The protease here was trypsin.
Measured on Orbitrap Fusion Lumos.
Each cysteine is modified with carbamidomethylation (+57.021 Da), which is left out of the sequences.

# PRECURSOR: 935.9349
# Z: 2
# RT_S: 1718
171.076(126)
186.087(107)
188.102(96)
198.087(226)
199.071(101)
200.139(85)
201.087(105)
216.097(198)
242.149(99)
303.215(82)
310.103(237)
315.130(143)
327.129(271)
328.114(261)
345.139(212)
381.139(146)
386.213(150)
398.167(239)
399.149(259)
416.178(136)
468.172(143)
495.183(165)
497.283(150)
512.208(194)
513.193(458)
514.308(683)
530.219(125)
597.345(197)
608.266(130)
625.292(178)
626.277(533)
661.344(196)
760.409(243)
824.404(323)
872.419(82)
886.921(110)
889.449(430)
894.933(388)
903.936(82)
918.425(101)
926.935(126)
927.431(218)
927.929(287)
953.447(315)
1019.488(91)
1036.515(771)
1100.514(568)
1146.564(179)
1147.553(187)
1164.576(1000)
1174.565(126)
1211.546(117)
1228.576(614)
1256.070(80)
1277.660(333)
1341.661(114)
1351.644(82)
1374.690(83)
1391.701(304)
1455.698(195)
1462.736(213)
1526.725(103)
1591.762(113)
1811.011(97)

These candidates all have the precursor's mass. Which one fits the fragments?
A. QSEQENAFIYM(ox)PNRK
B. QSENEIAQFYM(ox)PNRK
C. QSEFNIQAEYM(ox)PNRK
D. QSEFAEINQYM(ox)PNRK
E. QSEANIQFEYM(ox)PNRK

The answer is E. Ion matches (b and y): 7 for A, 7 for B, 9 for C, 7 for D and 15 for E.

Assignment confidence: 0.99
Annotated peaks: 186.087 -> internal-AN, 188.102 -> a2+, 198.087 -> b2-H2O+, 199.071 -> b2-NH3+, 201.087 -> internal-EA, 216.097 -> b2+, 242.149 -> internal-IQ, 303.215 -> y2+, 315.130 -> internal-EAN, 327.129 -> b3-H2O+, 328.114 -> b3-NH3+, 345.139 -> b3+, 398.167 -> b4-H2O+, 399.149 -> b4-NH3+, 416.178 -> b4+, 497.283 -> y4-NH3+, 512.208 -> b5-H2O+, 513.193 -> b5-NH3+, 514.308 -> y4+, 530.219 -> b5+, 597.345 -> y5-CH4SO+, 625.292 -> b6-H2O+, 626.277 -> b6-NH3+, 661.344 -> y5+, 760.409 -> y6-CH4SO+, 824.404 -> y6+, 889.449 -> y7-CH4SO+, 903.936 -> prec-CH4SO++, 918.425 -> b8+, 926.935 -> prec-H2O++, 927.431 -> prec-NH3++, 927.929 -> prec-NH3++ iso1, 953.447 -> y7+, 1036.515 -> y8-CH4SO+, 1100.514 -> y8+, 1164.576 -> y9-CH4SO+, 1211.546 -> y9-NH3+, 1228.576 -> y9+, 1277.660 -> y10-CH4SO+, 1341.661 -> y10+, 1391.701 -> y11-CH4SO+, 1455.698 -> y11+, 1462.736 -> y12-CH4SO+, 1526.725 -> y12+